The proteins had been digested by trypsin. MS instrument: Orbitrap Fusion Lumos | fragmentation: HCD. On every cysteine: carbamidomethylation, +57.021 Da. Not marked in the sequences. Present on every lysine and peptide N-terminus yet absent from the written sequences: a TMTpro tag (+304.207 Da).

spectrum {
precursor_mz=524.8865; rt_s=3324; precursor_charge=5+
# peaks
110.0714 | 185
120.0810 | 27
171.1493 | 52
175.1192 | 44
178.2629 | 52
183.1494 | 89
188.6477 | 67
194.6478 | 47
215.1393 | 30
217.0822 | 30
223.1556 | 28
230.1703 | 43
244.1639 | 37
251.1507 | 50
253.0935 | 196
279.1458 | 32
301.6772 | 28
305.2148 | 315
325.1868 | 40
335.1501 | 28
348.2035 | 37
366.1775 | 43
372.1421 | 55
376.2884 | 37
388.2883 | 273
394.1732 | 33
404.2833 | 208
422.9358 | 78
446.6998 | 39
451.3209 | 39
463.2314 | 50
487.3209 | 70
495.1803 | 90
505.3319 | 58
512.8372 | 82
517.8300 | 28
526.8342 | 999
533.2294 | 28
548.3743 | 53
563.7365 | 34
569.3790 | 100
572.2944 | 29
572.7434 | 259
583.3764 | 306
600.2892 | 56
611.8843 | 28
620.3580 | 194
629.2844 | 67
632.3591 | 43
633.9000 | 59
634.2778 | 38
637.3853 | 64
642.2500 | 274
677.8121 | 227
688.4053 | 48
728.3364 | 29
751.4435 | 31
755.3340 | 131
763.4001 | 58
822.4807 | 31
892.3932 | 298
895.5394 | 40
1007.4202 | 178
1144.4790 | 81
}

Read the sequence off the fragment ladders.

Charge 5+ and m/z 524.8865 put the neutral mass of the precursor at 2619.396 Da.

Beginning at water plus a proton (19.018), read the y ions from the C-terminus:
y1 175.1192: +156.1014 = R
y2 335.1501: +160.0309 = C(+57.02)
y3 495.1803: +160.0302 = C(+57.02)
y4 642.2500: +147.0697 = F
y5 755.3340: +113.0840 = L/I
y6 892.3932: +137.0592 = H
y7 1007.4202: +115.0270 = D
y8 1144.4790: +137.0588 = H
How far from the last y ion to MH+? 1475.92 = a gap of unknown composition

Here is the b series, read from the N-terminus and starting from a proton (1.007):
b1 404.2833: +403.2760 = V with the terminal +304.21
b2 505.3319: +101.0486 = T
b3 620.3580: +115.0261 = D

From b 620.3580, y 1144.4790 and the neutral mass: 856.57 = a gap of unknown composition

Partial sequence: VTD<856.57>HDHLFCCR. I and L are not distinguished.

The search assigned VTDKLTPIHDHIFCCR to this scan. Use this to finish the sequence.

856.57: K[TMTpro]LTPI, 856.571 by calculation
Total: 2619.391 Da calculated, 2619.396 Da from the precursor.

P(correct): 99%
Fragment ions: imm(H) 110.0714; imm(F) 120.0810; y1+ 175.1192; internal-LT 215.1393; internal-TD 217.0822; internal-IH-CO 223.1556; internal-IH 251.1507; internal-HD 253.0935; whole tag 305.2148; y2+ 335.1501; internal-PIH 348.2035; internal-IHD 366.1775; a1+ 376.2884; b1+ 404.2833; y6++ 446.6998; internal-PIHD 463.2314; b2-H2O+ 487.3209; y3+ 495.1803; b2+ 505.3319; b4-H2O++ 517.8300; b4++ 526.8342; y8-H2O++ 563.7365; y8++ 572.7434; b5++ 583.3764; internal-PIHDH 600.2892; b3+ 620.3580; y9++ 629.2844; b6++ 633.9000; y4+ 642.2500; y10++ 677.8121; y11++ 728.3364; y5+ 755.3340; y6+ 892.3932; y7+ 1007.4202; y8+ 1144.4790